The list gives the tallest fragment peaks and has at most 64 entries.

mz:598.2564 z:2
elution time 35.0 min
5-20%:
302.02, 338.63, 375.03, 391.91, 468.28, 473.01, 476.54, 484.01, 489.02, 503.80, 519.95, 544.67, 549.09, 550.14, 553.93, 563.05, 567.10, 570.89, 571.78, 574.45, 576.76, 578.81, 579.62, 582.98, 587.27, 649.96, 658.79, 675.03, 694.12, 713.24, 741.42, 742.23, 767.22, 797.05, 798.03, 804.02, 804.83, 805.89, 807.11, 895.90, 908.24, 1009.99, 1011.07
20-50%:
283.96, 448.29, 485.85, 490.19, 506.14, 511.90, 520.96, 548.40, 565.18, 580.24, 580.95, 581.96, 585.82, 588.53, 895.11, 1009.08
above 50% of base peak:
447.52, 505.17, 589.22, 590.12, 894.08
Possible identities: {"VSDPFEEGC[Carbamidomethyl]R": "99%"}
Monoisotopic mass: 1194.4975 Da; Precursor mass error: +0.6 ppm; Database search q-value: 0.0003; Order not shown by the fragments: V1-S2, G8-R10
Ion assignments: 283.96 is b3-H2O; 302.02 is b3; 391.91 is y3; 447.52 is y7^2+; 505.17 is y8^2+; 520.96 is y4; 589.22 is p-H2O^2+; 649.96 is y5; 675.03 is b6; 797.05 is y6; 804.02 is b7; 894.08 is y7; 895.11 is y7 M+1; 1009.08 is y8; 1009.99 is y8 M+1

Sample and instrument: The protease used was trypsin. The data were collected using CID fragmentation. Fragments were measured at unit resolution, so match them within 0.5 m/z.